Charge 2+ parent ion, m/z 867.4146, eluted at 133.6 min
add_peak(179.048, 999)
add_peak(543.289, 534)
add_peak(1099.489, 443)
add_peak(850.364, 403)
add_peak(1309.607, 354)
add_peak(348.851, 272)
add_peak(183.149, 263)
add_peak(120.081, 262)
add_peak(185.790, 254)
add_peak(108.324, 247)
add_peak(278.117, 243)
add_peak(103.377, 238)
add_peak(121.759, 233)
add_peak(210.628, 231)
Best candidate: RGETVPEDSAGPIFVC(cam)
Assignment confidence: good
Precursor error: +3.2 ppm
Cleavages seen: 4 of 15
Protein: Uncharacterized protein (LOC112287209, A0A2K1LBN7)
Species: Physcomitrium patens
Measured neutral mass: 1732.815 Da
What each peak is: {"179.048": "y1", "278.117": "y2", "543.289": "b5", "1099.489": "b11", "120.081": "immonium F"}

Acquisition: Taxonomy: Physcomitrium patens. Recorded for this sample: material: protonema; treatment: high light; time: 1 h; mixed genotypes: wild type background (plastid roGFP2 sensor line) and gr1 knockout. The protease used was trypsin. Acquisition details: instrument Q Exactive, fragmentation HCD.